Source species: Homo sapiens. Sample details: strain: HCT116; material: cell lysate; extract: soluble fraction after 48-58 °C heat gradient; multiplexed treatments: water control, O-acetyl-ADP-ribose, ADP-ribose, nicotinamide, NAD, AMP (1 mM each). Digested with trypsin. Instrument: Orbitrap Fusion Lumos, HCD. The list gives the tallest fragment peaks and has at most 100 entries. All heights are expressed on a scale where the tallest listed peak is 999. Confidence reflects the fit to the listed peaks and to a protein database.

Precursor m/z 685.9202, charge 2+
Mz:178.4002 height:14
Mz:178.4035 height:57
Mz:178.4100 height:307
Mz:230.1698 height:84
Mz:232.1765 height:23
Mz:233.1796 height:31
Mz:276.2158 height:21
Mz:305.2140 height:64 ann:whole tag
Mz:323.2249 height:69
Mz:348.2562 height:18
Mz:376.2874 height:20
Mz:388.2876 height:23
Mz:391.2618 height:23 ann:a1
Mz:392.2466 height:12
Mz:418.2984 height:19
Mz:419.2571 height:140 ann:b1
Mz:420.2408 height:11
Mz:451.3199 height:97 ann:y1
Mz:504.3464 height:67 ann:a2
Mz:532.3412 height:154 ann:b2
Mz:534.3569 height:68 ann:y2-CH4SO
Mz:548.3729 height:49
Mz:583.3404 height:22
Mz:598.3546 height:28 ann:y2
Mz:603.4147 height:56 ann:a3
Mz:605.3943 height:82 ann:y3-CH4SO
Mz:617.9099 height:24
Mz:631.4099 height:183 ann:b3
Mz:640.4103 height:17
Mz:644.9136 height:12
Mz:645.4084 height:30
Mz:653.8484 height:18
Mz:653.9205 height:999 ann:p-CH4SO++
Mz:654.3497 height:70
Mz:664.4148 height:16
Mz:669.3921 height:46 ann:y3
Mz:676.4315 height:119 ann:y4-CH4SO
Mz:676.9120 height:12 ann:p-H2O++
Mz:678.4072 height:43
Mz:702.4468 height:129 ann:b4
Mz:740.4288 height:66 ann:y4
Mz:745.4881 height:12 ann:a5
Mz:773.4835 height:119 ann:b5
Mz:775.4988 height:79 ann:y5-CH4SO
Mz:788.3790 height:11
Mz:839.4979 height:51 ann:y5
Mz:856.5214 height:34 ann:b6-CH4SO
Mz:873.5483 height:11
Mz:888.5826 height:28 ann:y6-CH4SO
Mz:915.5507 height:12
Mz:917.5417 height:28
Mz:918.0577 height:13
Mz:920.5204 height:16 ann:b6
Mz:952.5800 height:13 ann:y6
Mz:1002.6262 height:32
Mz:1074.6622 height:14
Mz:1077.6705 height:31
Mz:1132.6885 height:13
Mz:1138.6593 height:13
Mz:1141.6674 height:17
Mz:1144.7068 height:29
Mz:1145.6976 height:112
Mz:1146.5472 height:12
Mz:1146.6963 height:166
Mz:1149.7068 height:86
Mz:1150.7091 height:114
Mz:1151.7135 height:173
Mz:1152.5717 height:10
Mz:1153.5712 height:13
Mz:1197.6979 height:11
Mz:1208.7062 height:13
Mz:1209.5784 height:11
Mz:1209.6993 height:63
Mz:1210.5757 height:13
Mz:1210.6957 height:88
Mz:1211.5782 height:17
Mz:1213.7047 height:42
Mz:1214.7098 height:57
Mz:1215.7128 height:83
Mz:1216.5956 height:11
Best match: (+304.21)-NIVAAM(+15.99)K(+304.21), probability 0.99
Modifications: a TMTpro tag on the N-terminus, oxidation on M6 and a TMTpro tag on K7
Monoisotopic mass: 1369.8249 Da
Error: +0.7 ppm
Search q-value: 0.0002
From protein: Flavin reductase (NADPH) (BLVRB, P30043)
Precursor neutral mass: 1369.826 Da